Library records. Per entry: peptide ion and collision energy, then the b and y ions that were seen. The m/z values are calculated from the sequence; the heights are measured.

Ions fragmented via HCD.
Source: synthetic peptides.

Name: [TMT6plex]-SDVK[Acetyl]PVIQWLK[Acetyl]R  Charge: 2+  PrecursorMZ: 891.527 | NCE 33
175.119 (int. 410) y1 | 317.202 (int. 220) b1
345.224 (int. 80) y2 | 432.229 (int. 999) b2
449.266 (int. 70) b6^2 | 458.309 (int. 80) y3
531.298 (int. 430) b3 | 644.388 (int. 100) y4
701.403 (int. 889) b4 | 772.446 (int. 100) y5
798.456 (int. 50) b5 | 885.531 (int. 70) y6
897.524 (int. 160) b6 | 1010.608 (int. 130) b7
1081.652 (int. 440) y8 | 1138.667 (int. 120) b8
1251.757 (int. 50) y9 | 1350.826 (int. 90) y10

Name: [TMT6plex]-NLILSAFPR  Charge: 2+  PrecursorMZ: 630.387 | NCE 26
175.119 (int. 260) y1 | 272.172 (int. 320) y2
344.213 (int. 430) b1 | 419.240 (int. 80) y3
457.297 (int. 569) b2 | 490.277 (int. 60) y4
570.381 (int. 500) b3 | 577.309 (int. 270) y5
683.465 (int. 380) b4 | 690.393 (int. 470) y6
770.497 (int. 160) b5 | 803.477 (int. 470) y7
841.534 (int. 509) b6 | 916.561 (int. 460) y8
988.603 (int. 999) b7

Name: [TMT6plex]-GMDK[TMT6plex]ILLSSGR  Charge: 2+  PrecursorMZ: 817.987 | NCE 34
175.119 (int. 569) y1 | 232.140 (int. 110) y2
287.192 (int. 180) b1 | 319.172 (int. 150) y3
406.204 (int. 210) y4 | 418.232 (int. 140) b2
502.304 (int. 280) b5^2 | 519.289 (int. 190) y5
533.259 (int. 999) b3 | 551.861 (int. 599) y8^2
558.846 (int. 500) b6^2 | 609.374 (int. 60) y9^2
615.388 (int. 300) b7^2 | 632.373 (int. 200) y6
658.904 (int. 170) b8^2 | 674.895 (int. 30) y10^2
702.420 (int. 60) b9^2 | 730.931 (int. 140) b10^2
745.457 (int. 140) y7 | 890.517 (int. 290) b4
1003.601 (int. 200) b5 | 1102.715 (int. 649) y8
1116.685 (int. 200) b6 | 1217.741 (int. 90) y9
1229.769 (int. 100) b7 | 1316.801 (int. 30) b8
1348.782 (int. 40) y10 | 1403.833 (int. 30) b9

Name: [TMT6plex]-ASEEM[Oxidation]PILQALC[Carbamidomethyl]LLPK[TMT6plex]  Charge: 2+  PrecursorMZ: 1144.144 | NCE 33
301.207 (int. 60) b1 | 376.276 (int. 110) y1
388.239 (int. 20) b2 | 473.328 (int. 999) y2
517.282 (int. 80) b3 | 586.413 (int. 160) y3
646.325 (int. 140) b4 | 699.497 (int. 60) y4
793.360 (int. 110) b5 | 859.527 (int. 70) y5
972.611 (int. 40) y6 | 1003.497 (int. 70) b7
1043.648 (int. 30) y7 | 1116.581 (int. 50) b8
1171.707 (int. 40) y8 | 1244.639 (int. 40) b9
1284.791 (int. 40) y9 | 1494.928 (int. 50) y11

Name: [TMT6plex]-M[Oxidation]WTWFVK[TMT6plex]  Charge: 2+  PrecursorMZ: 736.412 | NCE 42
376.276 (int. 999) y1 | 377.206 (int. 230) b1
475.344 (int. 450) y2 | 563.285 (int. 30) b2
622.413 (int. 350) y3 | 664.333 (int. 40) b3
808.492 (int. 240) y4 | 850.412 (int. 10) b4
909.540 (int. 120) y5 | 1095.619 (int. 40) y6

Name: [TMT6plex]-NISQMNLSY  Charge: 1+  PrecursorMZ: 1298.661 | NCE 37
344.213 (int. 999) b1 | 457.297 (int. 440) b2
544.329 (int. 500) b3 | 672.388 (int. 629) b4
803.428 (int. 310) b5 | 917.471 (int. 519) b6
1030.555 (int. 60) b7 | 1117.587 (int. 30) b8

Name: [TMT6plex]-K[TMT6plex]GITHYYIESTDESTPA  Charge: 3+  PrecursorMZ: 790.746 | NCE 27
187.108 (int. 999) y2 | 288.155 (int. 50) y3
498.324 (int. 50) b5^2 | 579.855 (int. 90) b6^2
661.387 (int. 180) b7^2 | 717.929 (int. 250) b8^2
782.450 (int. 310) b9^2 | 825.966 (int. 80) b10^2
876.490 (int. 50) b11^2 | 934.004 (int. 260) b12^2
995.640 (int. 20) b5 | 998.525 (int. 270) b13^2
1042.041 (int. 140) b14^2 | 1092.565 (int. 160) b15^2